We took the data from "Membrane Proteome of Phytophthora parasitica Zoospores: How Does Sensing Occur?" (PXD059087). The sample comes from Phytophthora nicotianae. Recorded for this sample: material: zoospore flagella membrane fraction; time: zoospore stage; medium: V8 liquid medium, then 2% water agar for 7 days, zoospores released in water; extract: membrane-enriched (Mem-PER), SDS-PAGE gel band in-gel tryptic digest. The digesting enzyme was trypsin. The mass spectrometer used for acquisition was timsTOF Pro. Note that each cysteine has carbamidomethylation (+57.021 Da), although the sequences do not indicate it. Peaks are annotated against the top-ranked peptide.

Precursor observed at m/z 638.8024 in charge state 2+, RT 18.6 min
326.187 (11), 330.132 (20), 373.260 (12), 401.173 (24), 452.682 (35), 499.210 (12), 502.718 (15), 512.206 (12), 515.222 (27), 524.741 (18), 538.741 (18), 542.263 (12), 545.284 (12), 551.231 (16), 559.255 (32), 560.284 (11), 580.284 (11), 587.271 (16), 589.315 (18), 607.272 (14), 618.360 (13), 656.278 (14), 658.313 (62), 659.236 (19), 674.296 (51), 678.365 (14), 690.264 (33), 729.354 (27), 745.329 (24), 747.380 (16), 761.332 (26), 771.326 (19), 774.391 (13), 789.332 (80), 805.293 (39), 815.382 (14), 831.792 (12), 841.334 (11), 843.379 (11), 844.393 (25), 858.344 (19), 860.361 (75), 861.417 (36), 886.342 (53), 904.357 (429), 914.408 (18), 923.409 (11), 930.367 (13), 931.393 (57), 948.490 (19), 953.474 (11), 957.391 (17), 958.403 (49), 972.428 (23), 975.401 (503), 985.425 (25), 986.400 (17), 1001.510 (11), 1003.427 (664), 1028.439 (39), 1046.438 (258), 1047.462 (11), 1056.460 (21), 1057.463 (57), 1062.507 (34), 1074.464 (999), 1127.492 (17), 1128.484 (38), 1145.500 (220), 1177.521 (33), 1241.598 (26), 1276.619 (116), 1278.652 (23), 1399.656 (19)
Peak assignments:
| m/z | ion |
|---|---|
| 330.132 | b3 |
| 452.682 | b8²⁺ |
| 674.296 | b6 |
| 761.332 | a7 |
| 771.326 | b7-H2O |
| 789.332 | b7 |
| 886.342 | b8-H2O |
| 904.357 | b8 |
| 985.425 | b9-H2O |
| 986.400 | b9-NH3 |
| 1003.427 | b9 |
| 1056.460 | b10-H2O |
| 1062.507 | y10 |
| 1074.464 | b10 |
| 1127.492 | b11-H2O |
| 1128.484 | b11-NH3 |
| 1145.500 | b11 |
| 1177.521 | y11 |
Rank 1: VDDSKEDDVAAL (99%)
Molecular formula: C52H85N13O24
Monoisotopic mass: 1275.5830 Da
Mass error: +5.6 ppm
Explained intensity: 58%
Bond coverage: 9 of 11
Measured neutral mass: 1275.590 Da
Order not shown by the fragments: S4-E6